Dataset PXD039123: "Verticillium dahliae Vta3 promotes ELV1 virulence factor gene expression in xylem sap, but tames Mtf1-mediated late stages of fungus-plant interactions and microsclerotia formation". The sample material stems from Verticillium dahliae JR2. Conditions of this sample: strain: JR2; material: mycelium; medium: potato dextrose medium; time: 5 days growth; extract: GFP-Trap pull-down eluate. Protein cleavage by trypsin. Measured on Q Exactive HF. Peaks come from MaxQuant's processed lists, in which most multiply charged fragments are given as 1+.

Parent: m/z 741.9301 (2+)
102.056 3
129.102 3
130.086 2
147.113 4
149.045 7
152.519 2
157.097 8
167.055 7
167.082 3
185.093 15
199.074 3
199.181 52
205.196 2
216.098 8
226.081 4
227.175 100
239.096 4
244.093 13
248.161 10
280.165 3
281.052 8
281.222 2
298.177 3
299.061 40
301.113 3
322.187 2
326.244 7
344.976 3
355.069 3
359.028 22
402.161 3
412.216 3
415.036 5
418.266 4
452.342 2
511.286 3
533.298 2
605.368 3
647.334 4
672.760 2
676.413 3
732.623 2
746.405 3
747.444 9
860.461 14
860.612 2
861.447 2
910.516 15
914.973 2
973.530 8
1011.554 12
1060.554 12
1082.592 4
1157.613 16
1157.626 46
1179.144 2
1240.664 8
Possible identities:
* LLVPSINVNDAVTK, probability 0.99
Mods: none
Chemical formula: C66H115N17O21
Source protein: Adenosylhomocysteinase (BJF96_g5168, A0A2J8F7L7)
Position in protein: 176-189
Taxon: Verticillium dahliae
Order not shown by the fragments: I6-N7, A11-V12
Explained peaks:
102.056 3 unknown
129.102 3 y1-H2O
130.086 2 y1-NH3
147.113 4 y1
149.045 7 unknown
152.519 2 unknown
157.097 8 PS-CO internal
167.055 7 unknown
167.082 3 PS-H2O internal
185.093 15 PS internal
199.074 3 unknown
199.181 52 a2
205.196 2 unknown
216.098 8 unknown
226.081 4 unknown
227.175 100 b2
239.096 4 unknown
244.093 13 unknown
248.161 10 y2
280.165 3 PSI-H2O internal
281.052 8 unknown
281.222 2 unknown
298.177 3 PSI internal
299.061 40 unknown
301.113 3 NDA internal
322.187 2 unknown
326.244 7 b3
344.976 3 unknown
355.069 3 unknown
359.028 22 unknown
402.161 3 unknown
412.216 3 unknown
415.036 5 unknown
418.266 4 y4
452.342 2 unknown
511.286 3 PSINV internal
533.298 2 y5
605.368 3 unknown
647.334 4 y6
672.760 2 unknown
676.413 3 unknown
732.623 2 unknown
746.405 3 y7
747.444 9 unknown
860.461 14 unknown
860.612 2 unknown
861.447 2 unknown
910.516 15 unknown
914.973 2 unknown
973.530 8 y9
1011.554 12 unknown
1060.554 12 y10
1082.592 4 unknown
1157.613 16 y11
1157.626 46 unknown
1179.144 2 unknown
1240.664 8 unknown